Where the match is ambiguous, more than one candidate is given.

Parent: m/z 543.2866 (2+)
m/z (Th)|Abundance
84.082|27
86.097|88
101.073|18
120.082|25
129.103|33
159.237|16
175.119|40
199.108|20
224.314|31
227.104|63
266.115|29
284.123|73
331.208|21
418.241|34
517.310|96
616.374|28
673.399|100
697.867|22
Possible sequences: {"EGPEGVVSGVR": "probable"}
Modified residues: none
Elemental formula: C45H76N14O17
Precursor error: +6.8 ppm
Matched intensity: 66%
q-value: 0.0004
Precursor neutral mass: 1084.559 Da
Order not shown by the fragments: E1-P3, G9-V10
Peaks accounted for: y1 (175.119), y3 (331.208), y4 (418.241), y5 (517.310), y6 (616.374), y7 (673.399), b3 (284.123), b3-H2O (266.115), int. PE-CO (199.108), int. PE (227.104)

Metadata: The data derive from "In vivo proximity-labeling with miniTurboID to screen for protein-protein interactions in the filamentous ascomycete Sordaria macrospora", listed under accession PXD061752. Sample origin: Sordaria macrospora. Recorded for this sample: material: mycelium, biotin affinity-enriched proteins; medium: Biomalt maize medium. Proteins were subjected to digestion with trypsin. Spectra were acquired on Q Exactive HF. Peaks come from MaxQuant's processed lists, in which most multiply charged fragments are given as 1+.